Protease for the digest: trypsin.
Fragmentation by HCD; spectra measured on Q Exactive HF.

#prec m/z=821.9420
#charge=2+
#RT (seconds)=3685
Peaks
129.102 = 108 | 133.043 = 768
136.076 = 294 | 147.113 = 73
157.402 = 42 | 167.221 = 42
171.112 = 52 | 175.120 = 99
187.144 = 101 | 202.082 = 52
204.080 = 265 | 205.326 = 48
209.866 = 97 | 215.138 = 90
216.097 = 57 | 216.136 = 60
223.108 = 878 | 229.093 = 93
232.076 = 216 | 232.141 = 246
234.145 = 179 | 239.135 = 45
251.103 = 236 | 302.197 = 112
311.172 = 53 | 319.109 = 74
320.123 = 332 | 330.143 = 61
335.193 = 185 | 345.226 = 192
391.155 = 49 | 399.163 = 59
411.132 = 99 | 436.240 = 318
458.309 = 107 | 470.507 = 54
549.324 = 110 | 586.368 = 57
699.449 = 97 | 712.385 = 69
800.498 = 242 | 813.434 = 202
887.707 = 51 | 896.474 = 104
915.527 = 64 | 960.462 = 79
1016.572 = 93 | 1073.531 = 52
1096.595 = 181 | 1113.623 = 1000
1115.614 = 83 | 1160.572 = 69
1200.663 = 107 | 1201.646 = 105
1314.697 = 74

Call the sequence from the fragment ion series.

Given a precursor m/z of 821.9420 and a charge of 2+, the neutral mass equals 1641.869 Da.

y-ion ladder, read starting at the C-terminus, from H2O plus a proton (19.018):
y1 175.120: +156.102 = R
y2 232.141: +57.021 = G
y3 345.226: +113.085 = L/I
y4 458.309: +113.083 = L/I
y5 586.368: +128.059 = Q
y6 699.449: +113.081 = L/I
y7 800.498: +101.049 = T
y8 915.527: +115.029 = D
y9 1016.572: +101.045 = T
y10 1113.623: +97.051 = P
y11 1200.663: +87.040 = S
y12 1314.697: +114.034 = N
Spacing between the final y ion and MH+: 328.18 = unidentified residues

What the steps support is <328.18>NSPTDTLQLLGR; they leave the rest open. Any L could be I.

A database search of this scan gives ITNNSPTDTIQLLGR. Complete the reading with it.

328.18: ITN, 328.175 by calculation
The peptide's calculated mass is 1641.869 Da.

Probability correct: 99%
Identified fragments: y1 = 175.120, y2 = 232.141, y3 = 345.226, y4 = 458.309, y5 = 586.368, y6 = 699.449, y7 = 800.498, y8 = 915.527, y9 = 1016.572, y10 = 1113.623, y11 = 1200.663, y12 = 1314.697, b2 = 215.138, y10-NH3 = 1096.595, b3-H2O = 311.172, a2 = 187.144, prec-NH3++ = 813.434, internal TNN = 330.143